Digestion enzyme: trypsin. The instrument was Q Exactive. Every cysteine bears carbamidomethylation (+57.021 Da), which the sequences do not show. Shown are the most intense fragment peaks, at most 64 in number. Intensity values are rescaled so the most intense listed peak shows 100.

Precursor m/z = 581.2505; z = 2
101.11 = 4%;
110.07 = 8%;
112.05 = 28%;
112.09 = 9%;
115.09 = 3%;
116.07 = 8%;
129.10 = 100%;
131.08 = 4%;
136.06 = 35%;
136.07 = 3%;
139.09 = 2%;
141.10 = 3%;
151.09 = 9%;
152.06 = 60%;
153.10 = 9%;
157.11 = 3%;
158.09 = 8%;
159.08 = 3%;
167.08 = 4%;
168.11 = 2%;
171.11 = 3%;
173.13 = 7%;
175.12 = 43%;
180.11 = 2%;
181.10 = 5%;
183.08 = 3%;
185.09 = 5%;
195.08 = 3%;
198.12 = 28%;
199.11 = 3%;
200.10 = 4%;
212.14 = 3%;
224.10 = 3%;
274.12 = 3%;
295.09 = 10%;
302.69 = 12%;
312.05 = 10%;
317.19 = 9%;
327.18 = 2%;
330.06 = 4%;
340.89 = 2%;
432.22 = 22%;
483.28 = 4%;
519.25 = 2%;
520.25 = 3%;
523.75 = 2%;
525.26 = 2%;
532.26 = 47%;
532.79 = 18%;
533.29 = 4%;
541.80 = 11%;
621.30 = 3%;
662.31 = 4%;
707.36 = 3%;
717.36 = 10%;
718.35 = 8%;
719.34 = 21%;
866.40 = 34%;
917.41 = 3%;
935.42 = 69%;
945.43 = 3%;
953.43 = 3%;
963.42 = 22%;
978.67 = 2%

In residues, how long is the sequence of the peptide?
Peptide length = 10 residues.

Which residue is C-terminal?
Residue: arginine (R).

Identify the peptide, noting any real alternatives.
* KS[Phospho]FGTEGAER (99%)

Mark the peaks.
{"935.42": "y9-H3PO4+", "532.26": "prec-H3PO4++", "175.12": "y1+", "866.40": "y8+", "198.12": "b2-H3PO4+", "432.22": "y4+", "719.34": "y7+", "112.09": "imm R-NH3", "158.09": "y1-NH3+", "662.31": "y6+", "101.11": "a1+", "157.11": "y1-H2O+"}